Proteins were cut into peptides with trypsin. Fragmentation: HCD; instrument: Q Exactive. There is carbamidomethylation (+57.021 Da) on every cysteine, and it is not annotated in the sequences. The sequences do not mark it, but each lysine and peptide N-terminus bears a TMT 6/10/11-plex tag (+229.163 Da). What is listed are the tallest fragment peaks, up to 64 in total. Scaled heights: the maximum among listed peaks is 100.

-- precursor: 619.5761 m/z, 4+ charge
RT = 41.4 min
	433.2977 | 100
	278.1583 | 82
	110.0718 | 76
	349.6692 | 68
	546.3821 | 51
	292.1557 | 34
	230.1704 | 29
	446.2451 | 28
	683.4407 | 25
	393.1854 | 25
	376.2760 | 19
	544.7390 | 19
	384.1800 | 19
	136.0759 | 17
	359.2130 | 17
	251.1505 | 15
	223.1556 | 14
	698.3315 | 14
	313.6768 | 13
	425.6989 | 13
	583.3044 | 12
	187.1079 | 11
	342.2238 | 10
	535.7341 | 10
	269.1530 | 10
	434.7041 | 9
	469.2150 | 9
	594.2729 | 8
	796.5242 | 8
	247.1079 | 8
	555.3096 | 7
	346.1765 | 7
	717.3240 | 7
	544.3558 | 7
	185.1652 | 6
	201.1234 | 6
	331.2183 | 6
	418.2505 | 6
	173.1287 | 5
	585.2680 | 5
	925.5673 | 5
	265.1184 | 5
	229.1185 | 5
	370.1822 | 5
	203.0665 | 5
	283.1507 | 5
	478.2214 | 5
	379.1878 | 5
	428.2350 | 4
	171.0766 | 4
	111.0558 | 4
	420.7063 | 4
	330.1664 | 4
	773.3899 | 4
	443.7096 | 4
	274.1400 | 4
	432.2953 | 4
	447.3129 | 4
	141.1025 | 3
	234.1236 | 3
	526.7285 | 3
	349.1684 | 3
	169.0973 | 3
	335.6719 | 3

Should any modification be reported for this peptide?
Yes, report deamidation on N8.

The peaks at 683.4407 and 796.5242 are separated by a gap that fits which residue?
Subtraction gives 113.0835, which matches the residue mass of leucine or isoleucine (L/I) (113.0841).

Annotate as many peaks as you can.
y1	376.2760
y2	433.2977
y3	546.3821
y4	683.4407
y4++	342.2238
y5	796.5242
y6	925.5673
b1	359.2130
b2	446.2451
b3	583.3044
b3++	292.1557
b4	698.3315
b4++	349.6692
b5++	393.1854
b6++	443.7096
b8++	544.7390
b9++	594.2729
b2-H2O	428.2350
b3-H2O++	283.1507
b5-H2O++	384.1800
b6-H2O++	434.7041
b7-H2O++	478.2214
b8-H2O++	535.7341
b9-H2O++	585.2680
b11-H2O++	717.3240
a1	331.2183
a2	418.2505
a3	555.3096
TV-CO internal	173.1287
TV internal	201.1234
DS internal	203.0665
LH-CO internal	223.1556
VE internal	229.1185
YT-H2O internal	247.1079
LH internal	251.1505
YT internal	265.1184
TVE internal	330.1664
immonium H	110.0718
immonium Y	136.0759
whole tag	230.1704

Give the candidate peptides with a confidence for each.
ESHDSTSN[+0.9840]VYTVELHIGK (fairly confident, 95%)

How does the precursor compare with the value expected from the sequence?
The computed m/z is 619.5746; the error is therefore +2.3 ppm.

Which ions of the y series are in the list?
y1, y2, y3, y4, y5 and y6.

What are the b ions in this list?
b1, b2, b3, b4, b5, b6, b8 and b9.